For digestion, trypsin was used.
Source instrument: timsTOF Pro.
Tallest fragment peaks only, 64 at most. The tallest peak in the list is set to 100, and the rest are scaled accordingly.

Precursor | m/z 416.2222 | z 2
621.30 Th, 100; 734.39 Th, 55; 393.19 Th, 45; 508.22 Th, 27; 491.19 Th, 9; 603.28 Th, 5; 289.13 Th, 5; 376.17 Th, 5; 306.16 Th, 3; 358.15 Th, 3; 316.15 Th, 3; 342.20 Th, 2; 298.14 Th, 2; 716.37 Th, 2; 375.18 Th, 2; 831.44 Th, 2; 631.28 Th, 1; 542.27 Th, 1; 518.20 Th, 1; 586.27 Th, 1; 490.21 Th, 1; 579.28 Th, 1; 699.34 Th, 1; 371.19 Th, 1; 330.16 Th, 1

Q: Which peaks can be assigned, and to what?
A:
- 289.13: y2-NH3
- 298.14: int. IDS-H2O
- 306.16: y2
- 316.15: int. IDS
- 342.20: int. IID
- 375.18: y3-H2O
- 376.17: y3-NH3
- 393.19: y3
- 490.21: y4-H2O
- 491.19: y4-NH3
- 508.22: y4
- 621.30: y5
- 716.37: y6-H2O
- 734.39: y6
- 831.44: precursor

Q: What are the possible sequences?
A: {"PIIDSMR": "95%"}

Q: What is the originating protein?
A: Deoxyhypusine synthase-like protein (CC_0359, Q9AB72), residues 47 to 53.

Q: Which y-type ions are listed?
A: y2, y3, y4, y5 and y6.